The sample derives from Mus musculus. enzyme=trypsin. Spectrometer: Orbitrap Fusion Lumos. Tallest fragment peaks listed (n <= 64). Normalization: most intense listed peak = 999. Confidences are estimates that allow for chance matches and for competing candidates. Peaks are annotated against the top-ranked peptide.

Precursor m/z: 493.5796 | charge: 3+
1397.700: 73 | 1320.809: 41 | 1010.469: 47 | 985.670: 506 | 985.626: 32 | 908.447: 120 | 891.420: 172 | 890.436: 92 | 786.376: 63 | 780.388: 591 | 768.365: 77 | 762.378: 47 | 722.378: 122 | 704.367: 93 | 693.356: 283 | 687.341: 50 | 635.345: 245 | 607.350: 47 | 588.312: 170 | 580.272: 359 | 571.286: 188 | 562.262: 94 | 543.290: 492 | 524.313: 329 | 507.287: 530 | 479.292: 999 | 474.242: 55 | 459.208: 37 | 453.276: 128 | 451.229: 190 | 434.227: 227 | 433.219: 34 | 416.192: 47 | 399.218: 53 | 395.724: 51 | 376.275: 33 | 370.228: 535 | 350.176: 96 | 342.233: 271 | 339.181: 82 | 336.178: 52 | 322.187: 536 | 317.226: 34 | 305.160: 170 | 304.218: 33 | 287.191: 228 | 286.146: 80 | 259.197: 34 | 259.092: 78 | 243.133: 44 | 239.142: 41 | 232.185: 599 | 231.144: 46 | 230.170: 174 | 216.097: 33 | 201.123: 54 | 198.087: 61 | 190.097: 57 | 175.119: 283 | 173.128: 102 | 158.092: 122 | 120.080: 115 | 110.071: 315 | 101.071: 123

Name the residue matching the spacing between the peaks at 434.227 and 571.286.
Spacing 137.059 -> histidine (H), residue mass 137.059.

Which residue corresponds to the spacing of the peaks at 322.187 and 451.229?
They sit 129.042 apart, and that matches glutamate (E) (residue mass 129.043).

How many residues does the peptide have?
Residues: 10.

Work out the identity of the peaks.
- 175.119: y1 +R
- 322.187: y2 +F
- 451.229: y3 +E
- 580.272: y4 +E
- 693.356: y5 +I
- 780.388: y6 +S
- 908.447: y7 +Q
- 287.191: b1 +(tmt)-G
- 434.227: b2 +M(ox)
- 571.286: b3 +H
- 286.146: b3++
- 350.176: b4++ +Q
- 786.376: b5 +S
- 158.092: y1-NH3
- 305.160: y2-NH3
- 433.219: y3-H2O
- 562.262: y4-H2O
- 762.378: y6-H2O
- 890.436: y7-H2O
- 891.420: y7-NH3
- 370.228: b2-CH4SO
- 507.287: b3-CH4SO
- 635.345: b4-CH4SO
- 722.378: b5-CH4SO
- 768.365: b5-H2O
- 259.197: a1
- 543.290: a3
- 173.128: SI-CO internal
- 198.087: QS-H2O internal
- 201.123: SI internal
- 216.097: QS internal
- 243.133: IE internal
- 259.092: EE internal
- 459.208: SIEE internal
- 101.071: imm. Q
- 110.071: imm. H
- 120.080: imm. F
- 230.170: tag ion

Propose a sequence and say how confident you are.
(tmt)-GM(ox)HQSIEEFR
Certainty: high, 99%

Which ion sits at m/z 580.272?
You are looking at y4 at m/z 580.272, which corresponds to the last 4 residues (EEFR), charge 1+.

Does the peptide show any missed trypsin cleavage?
Missed cleavages: none.

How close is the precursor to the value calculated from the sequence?
Calculated m/z 493.5802 implies an error of -1.1 ppm.